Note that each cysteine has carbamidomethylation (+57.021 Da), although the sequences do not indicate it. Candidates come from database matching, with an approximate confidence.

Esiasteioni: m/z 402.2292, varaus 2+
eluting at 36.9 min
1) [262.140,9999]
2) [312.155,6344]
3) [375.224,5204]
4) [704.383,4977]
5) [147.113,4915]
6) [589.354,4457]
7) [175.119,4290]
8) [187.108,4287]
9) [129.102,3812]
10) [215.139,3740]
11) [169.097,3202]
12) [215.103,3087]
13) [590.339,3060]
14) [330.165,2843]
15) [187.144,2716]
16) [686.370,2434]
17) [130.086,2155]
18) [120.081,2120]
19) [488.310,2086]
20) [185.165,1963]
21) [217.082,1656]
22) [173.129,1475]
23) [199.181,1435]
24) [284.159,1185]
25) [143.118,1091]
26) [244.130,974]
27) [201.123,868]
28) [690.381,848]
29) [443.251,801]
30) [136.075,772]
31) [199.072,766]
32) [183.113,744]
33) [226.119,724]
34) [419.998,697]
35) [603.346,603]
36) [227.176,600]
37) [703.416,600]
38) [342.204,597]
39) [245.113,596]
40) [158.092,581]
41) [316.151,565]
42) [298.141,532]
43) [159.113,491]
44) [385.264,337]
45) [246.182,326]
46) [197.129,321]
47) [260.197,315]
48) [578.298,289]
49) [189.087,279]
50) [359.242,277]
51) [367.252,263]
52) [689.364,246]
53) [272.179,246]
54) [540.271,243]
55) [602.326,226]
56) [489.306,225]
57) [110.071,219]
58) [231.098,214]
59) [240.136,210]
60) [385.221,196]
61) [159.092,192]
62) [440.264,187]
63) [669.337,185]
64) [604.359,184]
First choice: VDTLIDK (confidence 0.99)
Elemental formula: C35H62N8O13
Theoretical neutral mass: 802.4436 Da
Mass error: +0.3 ppm
Bonds covered: 6 of 6
Protein match: Transaldolase (TAL, Q9FVH1)
Location: 273-279
Taxon: Solanum lycopersicum
Order not shown by the fragments: none
Fragment ions: 262.140: y2, 312.155: internal DTL-H2O, 375.224: y3, 704.383: y6, 147.113: y1, 589.354: y5, 187.108: a2, 129.102: y1-H2O, 215.139: internal TL, 215.103: b2, 330.165: internal DTL, 187.144: internal TL-CO, 686.370: y6-H2O, 130.086: y1-NH3, 488.310: y4, 217.082: internal DT, 199.181: internal LI-CO, 244.130: y2-H2O, 443.251: internal DTLI, 199.072: internal DT-H2O, 227.176: internal LI, 342.204: internal LID, 245.113: y2-NH3, 316.151: b3, 298.141: b3-H2O, 197.129: internal TL-H2O, 189.087: internal DT-CO

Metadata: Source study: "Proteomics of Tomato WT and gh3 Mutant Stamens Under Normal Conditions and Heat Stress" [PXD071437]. Organism(s): Solanum lycopersicum. Experimental condition: strain: Micro-Tom; material: stamens from 10 mm floral buds. Digestion was done with trypsin. Recorded on Q Exactive.